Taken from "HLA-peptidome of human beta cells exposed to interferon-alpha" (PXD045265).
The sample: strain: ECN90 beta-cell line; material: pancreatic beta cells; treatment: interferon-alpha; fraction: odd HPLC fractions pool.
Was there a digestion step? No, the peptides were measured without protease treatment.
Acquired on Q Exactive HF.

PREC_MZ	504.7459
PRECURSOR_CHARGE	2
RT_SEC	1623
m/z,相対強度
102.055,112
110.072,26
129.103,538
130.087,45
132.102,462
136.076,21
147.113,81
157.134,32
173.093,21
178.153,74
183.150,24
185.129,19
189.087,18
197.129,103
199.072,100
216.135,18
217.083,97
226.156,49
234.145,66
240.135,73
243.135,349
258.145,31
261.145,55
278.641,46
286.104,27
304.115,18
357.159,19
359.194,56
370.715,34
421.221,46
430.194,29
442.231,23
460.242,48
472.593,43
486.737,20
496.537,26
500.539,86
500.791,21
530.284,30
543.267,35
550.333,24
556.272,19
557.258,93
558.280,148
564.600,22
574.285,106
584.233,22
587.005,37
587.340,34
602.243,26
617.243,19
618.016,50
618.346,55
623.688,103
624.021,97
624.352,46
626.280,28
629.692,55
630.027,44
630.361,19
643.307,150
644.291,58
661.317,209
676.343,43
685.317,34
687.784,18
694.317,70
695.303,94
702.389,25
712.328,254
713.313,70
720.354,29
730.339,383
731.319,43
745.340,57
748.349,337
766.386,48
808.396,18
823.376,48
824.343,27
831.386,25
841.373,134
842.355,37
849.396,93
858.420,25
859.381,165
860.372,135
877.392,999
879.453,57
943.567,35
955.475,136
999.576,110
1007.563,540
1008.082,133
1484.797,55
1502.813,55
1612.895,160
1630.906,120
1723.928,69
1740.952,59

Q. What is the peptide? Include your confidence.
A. KETTNSSEI (very strong, 99%)

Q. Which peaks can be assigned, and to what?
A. {"y1": 132.10, "y2": 261.15, "b2": 258.15, "b3": 359.19, "b4": 460.24, "b5": 574.29, "b6": 661.32, "b7": 748.35, "b8": 877.39, "y2-H2O": 243.14, "b2-H2O": 240.14, "b4-H2O": 442.23, "b5-H2O": 556.27, "b5-NH3": 557.26, "b5-H2O²⁺": 278.64, "b6-H2O": 643.31, "b6-NH3": 644.29, "b7-H2O": 730.34, "b7-NH3": 731.32, "b8-H2O": 859.38, "b8-NH3": 860.37, "b8-H2O²⁺": 430.19, "a7": 720.35, "a8": 849.40, "int. SE-CO": 189.09, "int. SE-H2O": 199.07, "int. SE": 217.08, "int. SSE-H2O": 286.10, "int. SSE": 304.12, "imm. E": 102.06}